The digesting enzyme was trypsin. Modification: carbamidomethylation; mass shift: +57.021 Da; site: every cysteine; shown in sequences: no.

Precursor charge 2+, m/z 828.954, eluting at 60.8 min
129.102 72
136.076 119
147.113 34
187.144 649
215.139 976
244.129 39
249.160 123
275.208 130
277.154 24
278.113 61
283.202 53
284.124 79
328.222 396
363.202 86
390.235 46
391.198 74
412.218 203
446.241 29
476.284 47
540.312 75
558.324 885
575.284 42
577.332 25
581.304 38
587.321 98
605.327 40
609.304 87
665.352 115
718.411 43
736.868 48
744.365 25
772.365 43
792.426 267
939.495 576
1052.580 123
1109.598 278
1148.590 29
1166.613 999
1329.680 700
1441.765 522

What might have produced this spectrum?
TLLYGGIFAYPADKK [99%]

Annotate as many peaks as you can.
y1-H2O at 129.102 | immonium Y at 136.076 | y1 at 147.113 | a2 at 187.144 | b2 at 215.139 | int DK at 244.129 | int LY-CO at 249.160 | y2 at 275.208 | int LY at 277.154 | int YGG at 278.113 | int PAD at 284.124 | b3 at 328.222 | y3 at 390.235 | int LYGG at 391.198 | int PADK at 412.218 | y5-H2O at 540.312 | y5 at 558.324 | a6 at 577.332 | b6-H2O at 587.321 | b6 at 605.327 | y12^2 at 665.352 | b7 at 718.411 | y7 at 792.426 | y8 at 939.495 | y9 at 1052.580 | y10 at 1109.598 | y11 at 1166.613 | y12 at 1329.680

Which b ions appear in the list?
b2, b3, b6 and b7.

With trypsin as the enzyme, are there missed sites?
Missed sites: 1, after K14.

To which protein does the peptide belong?
Fructose-1,6-bisphosphatase (SMACR_03433, A0A8S8ZIH3), residues 271 to 285.

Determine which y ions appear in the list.
y1, y2, y3, y5, y7, y8, y9, y10, y11 and y12.